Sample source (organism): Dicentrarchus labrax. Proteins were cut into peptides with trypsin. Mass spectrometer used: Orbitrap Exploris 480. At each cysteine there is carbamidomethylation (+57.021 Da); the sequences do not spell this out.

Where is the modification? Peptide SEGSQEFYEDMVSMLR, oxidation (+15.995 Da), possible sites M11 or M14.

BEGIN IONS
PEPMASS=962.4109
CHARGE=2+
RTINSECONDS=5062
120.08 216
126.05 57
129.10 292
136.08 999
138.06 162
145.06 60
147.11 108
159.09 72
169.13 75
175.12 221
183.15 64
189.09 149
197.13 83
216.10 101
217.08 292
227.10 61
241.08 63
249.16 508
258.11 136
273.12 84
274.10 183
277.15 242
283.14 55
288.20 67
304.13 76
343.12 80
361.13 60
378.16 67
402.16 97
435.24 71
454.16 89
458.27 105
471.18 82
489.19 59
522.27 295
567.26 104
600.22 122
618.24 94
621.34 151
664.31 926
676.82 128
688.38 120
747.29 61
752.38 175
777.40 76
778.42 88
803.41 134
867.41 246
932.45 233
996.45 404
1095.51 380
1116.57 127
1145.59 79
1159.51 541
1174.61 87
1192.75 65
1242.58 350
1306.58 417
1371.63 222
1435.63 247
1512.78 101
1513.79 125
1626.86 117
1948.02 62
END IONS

On the basis of y3+ at 435.24, y4+ at 522.27 and y5+ at 621.34, the site that fits is M14, not M11. M14 is the site: SEGSQEFYEDMVSM[+15.9949]LR.

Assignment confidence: 99%
Peak identities: 175.12 y1+ | 288.20 y2+ | 435.24 y3+ | 522.27 y4+ | 621.34 y5+ | 752.38 y6+ | 867.41 y7+ | 996.45 y8+ | 1159.51 y9+ | 1306.58 y10+ | 1435.63 y11+ | 217.08 b2+ | 274.10 b3+ | 361.13 b4+ | 489.19 b5+ | 618.24 b6+ | 458.27 y4-CH4SO+ | 688.38 y6-CH4SO+ | 803.41 y7-CH4SO+ | 932.45 y8-CH4SO+ | 1095.51 y9-CH4SO+ | 1242.58 y10-CH4SO+ | 1371.63 y11-CH4SO+ | 343.12 b4-H2O+ | 471.18 b5-H2O+ | 600.22 b6-H2O+ | 747.29 b7-H2O+ | 189.09 a2+ | 145.06 GS internal | 216.10 SQ internal | 258.11 QE internal | 273.12 GSQ internal | 402.16 EGSQ internal | 120.08 imm. F | 136.08 imm. Y